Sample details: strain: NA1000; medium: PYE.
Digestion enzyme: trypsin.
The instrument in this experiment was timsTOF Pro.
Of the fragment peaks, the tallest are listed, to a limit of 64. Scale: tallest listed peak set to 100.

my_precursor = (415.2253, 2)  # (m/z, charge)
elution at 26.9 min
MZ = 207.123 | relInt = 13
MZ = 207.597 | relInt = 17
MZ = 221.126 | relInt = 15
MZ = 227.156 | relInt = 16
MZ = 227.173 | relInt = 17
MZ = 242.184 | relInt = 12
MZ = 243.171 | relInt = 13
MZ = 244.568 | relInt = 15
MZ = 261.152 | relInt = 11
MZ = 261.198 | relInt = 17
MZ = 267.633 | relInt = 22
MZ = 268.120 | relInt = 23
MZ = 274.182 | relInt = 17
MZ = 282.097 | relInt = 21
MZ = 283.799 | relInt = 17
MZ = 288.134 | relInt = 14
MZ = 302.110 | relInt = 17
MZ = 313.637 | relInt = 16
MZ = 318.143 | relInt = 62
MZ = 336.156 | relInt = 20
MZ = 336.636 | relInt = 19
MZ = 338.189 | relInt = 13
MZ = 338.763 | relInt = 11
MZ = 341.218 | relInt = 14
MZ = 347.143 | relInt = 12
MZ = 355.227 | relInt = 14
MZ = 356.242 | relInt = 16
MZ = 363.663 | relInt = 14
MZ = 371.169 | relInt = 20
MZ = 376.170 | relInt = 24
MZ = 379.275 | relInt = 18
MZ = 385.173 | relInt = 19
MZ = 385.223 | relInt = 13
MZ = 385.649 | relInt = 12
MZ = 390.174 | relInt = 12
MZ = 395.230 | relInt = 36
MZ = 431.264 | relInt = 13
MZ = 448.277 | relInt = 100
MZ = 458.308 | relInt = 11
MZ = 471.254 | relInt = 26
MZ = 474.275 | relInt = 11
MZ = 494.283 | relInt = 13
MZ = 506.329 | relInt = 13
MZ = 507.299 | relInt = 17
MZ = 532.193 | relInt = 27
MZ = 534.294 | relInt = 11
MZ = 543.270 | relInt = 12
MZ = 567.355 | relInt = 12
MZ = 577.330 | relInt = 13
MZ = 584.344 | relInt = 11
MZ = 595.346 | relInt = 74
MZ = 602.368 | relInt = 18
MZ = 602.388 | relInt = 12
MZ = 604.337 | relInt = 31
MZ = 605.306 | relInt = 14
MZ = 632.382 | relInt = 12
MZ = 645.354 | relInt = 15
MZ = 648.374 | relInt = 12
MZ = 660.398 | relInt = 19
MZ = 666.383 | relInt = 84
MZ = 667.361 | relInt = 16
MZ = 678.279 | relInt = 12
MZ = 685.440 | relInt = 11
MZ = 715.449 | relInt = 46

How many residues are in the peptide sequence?
The peptide is 7 residues long.

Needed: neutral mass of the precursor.
By the relation M = (m/z − 1.00728) × 2, M is 828.436 Da.

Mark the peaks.
448.28 → y4
595.35 → y5 +F
666.38 → y6 +A
242.18 → y2-H2O
243.17 → y2-NH3
577.33 → y5-H2O
648.37 → y6-H2O
318.14 → internal-FST-H2O
336.16 → internal-FST

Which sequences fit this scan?
YAFSTLK
Certainty: 0.95